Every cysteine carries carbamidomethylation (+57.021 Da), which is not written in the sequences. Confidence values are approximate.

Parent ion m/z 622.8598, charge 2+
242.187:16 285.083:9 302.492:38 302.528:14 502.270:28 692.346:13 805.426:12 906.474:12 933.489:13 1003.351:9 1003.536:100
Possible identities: {"LKPTLTEESVK": 0.90}
Formula: C55H97N13O19 | Mass error: +2.2 ppm | Backbone bonds with an ion: 4 of 10 | Protein's organism: Homo sapiens | Neutral mass: 1243.705 Da | Specificity: one end was not made by the enzyme | Stretches of unproven order: L1-K2, T6-K11
Fragment annotation:
  1003.536 y9
  502.270 y9++
  242.187 b2
  692.346 y6
  906.474 y8
  805.426 y7

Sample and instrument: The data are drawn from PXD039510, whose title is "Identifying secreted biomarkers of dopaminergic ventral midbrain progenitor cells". Species of origin: Homo sapiens. Sample conditions: method: label-free LC-MS/MS, Q Exactive HF-X. Digestion was done with trypsin. The spectra were recorded with HCD fragmentation.